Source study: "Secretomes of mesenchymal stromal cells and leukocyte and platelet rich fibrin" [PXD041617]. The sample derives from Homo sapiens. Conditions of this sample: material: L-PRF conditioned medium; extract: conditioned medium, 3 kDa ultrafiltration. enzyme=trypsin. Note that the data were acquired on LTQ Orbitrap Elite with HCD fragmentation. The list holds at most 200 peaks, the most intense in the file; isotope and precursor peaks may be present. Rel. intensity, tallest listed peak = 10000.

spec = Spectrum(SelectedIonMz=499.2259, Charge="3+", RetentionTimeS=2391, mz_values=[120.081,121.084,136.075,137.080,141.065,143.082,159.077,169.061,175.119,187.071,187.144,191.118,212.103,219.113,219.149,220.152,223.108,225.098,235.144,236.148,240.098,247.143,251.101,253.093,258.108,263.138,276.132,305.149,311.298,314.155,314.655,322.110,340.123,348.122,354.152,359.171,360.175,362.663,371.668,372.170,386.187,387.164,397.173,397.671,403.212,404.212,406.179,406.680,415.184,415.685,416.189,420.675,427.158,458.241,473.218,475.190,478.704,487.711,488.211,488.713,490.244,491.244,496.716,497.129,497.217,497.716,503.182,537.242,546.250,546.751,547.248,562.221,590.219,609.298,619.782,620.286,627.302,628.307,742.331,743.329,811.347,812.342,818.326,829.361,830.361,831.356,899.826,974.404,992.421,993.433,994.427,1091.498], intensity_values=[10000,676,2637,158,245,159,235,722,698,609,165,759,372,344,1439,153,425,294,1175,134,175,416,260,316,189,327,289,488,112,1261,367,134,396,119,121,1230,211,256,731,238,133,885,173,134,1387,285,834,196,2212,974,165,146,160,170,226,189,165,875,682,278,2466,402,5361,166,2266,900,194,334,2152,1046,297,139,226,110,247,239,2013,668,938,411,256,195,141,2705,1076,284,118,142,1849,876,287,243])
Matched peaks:
m/z 120.08: immonium F
m/z 496.72: y(8)²⁺
m/z 829.36: y(7)
m/z 136.08: immonium Y
m/z 490.24: y(4)
m/z 497.22: y(8)²⁺ M+1
m/z 415.18: y(7)²⁺
m/z 546.25: y(9)²⁺
m/z 627.30: y(5)
m/z 992.42: y(8)
m/z 219.15: internal FV-CO
m/z 403.21: y(3)
m/z 314.16: y(5)²⁺
m/z 235.14: internal VY-CO
m/z 830.36: y(7) M+1
m/z 546.75: y(9)²⁺ M+1
m/z 415.69: y(7)²⁺ M+1
m/z 742.33: y(6)
m/z 497.72: y(8)²⁺ M+2
m/z 387.16: b(4)-H2O
m/z 993.43: y(8) M+1
m/z 487.71: y(8)-H2O²⁺
m/z 406.18: y(7)-H2O²⁺
m/z 191.12: internal AF-CO
m/z 371.67: y(6)²⁺
m/z 169.06: b(2)-H2O
m/z 175.12: y(1)
m/z 488.21: y(8)-H2O²⁺ M+1
m/z 121.08: immonium F M+1
m/z 628.31: y(5) M+1
m/z 187.07: b(2)
m/z 305.15: y(5)-H2O²⁺
m/z 223.11: internal YS-CO
m/z 247.14: internal FV
m/z 743.33: y(6) M+1
m/z 491.24: y(4) M+1
m/z 340.12: internal SDH
m/z 314.66: y(5)²⁺ M+1
m/z 219.11: internal AF
m/z 537.24: y(9)-H2O²⁺
m/z 263.14: internal VY
m/z 253.09: internal DH
m/z 547.25: y(9)²⁺ M+2
m/z 225.10: internal HS
m/z 276.13: internal GAF
m/z 404.21: y(3) M+1
m/z 488.71: y(8)-H2O²⁺ M+2
m/z 251.10: internal YS
m/z 811.35: y(7)-H2O
m/z 362.66: y(6)-H2O²⁺
m/z 619.78: y(10)²⁺
m/z 1091.50: y(9)
m/z 620.29: y(10)²⁺ M+1
m/z 372.17: y(6)²⁺ M+1
m/z 159.08: a(2)
m/z 473.22: y(4)-NH3
m/z 406.68: y(7)-H2O²⁺ M+1
m/z 258.11: b(3)
m/z 240.10: b(3)-H2O
m/z 416.19: y(7)²⁺ M+2
m/z 427.16: internal SDHS
m/z 137.08: immonium Y M+1
m/z 220.15: internal FV-CO M+1
m/z 236.15: internal VY-CO M+1
m/z 386.19: y(3)-NH3
m/z 609.30: y(5)-H2O
Top hit: EGAFVYSDHSPMR (0.99)
Modifications: none | Elemental formula: C65H94N18O21S | Monoisotopic mass: 1494.6562 Da | Error: -0.2 ppm | Share of listed intensity explained: 92% | Bond coverage: 10 of 12 | Source protein: Collectin-11 (COLEC11, Q9BWP8) | Protein positions: 211-223 | Observed mass: 1494.656 Da | Order not fixed by the main ion series: E1-G2, P11-M12